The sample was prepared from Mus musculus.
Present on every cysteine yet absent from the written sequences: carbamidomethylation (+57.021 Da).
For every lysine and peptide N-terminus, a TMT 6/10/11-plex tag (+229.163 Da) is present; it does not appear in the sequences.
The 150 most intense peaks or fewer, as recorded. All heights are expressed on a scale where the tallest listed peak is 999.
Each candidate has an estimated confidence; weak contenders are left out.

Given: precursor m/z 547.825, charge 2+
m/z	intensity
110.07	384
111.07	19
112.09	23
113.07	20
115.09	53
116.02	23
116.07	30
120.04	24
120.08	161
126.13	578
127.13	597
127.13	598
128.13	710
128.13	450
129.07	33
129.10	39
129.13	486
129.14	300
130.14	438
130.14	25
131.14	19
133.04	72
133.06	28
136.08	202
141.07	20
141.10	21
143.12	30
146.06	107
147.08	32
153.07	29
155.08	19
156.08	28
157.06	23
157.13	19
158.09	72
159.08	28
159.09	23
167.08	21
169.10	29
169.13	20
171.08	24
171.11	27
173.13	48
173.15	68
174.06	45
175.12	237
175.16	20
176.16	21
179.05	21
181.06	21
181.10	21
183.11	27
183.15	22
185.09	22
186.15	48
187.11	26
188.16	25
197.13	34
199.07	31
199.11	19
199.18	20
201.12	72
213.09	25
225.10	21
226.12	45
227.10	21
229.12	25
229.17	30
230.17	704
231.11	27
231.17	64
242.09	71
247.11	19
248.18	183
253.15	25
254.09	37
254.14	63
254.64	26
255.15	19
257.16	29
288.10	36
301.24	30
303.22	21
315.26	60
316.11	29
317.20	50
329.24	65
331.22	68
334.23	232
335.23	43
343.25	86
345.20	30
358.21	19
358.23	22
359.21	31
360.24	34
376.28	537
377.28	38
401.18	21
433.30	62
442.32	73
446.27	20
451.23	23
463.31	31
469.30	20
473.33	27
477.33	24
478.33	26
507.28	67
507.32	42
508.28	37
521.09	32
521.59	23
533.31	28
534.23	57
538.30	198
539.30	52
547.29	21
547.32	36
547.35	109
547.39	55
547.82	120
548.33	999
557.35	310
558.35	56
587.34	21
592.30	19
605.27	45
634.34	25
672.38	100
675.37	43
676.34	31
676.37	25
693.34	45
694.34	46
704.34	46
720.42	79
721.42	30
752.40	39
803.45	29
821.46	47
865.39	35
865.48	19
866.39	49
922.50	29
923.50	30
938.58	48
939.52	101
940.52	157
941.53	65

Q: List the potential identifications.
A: IVN[Deamidated]YTVR, near certain

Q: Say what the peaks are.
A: imm(R-NH3) (112.09); reporter (126.13); reporter (127.13); reporter (127.13); reporter (128.13); reporter (128.13); reporter (129.13); reporter (129.14); reporter (130.14); reporter (130.14); reporter (131.14); imm(Y) (136.08); y1-NH3 (158.09); y1 (175.12); whole tag (230.17); whole tag isotope (231.17); y2-NH3 (257.16); a1 (315.26); b1 (343.25); y3-NH3 (358.21); b2 (442.32); y4 (538.30); y4 isotope (539.30); precursor++ (547.82); b3 (557.35); b3 isotope (558.35); b4 (720.42); b4 isotope (721.42); y6 (752.40); b5-H2O (803.45); b5 (821.46)

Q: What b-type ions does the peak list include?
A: b1, b2, b3, b4 and b5.

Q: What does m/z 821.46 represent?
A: You are looking at b5 at m/z 821.46, which corresponds to the first 5 residues (IVNYT), charge 1+.

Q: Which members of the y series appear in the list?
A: y1, y4 and y6.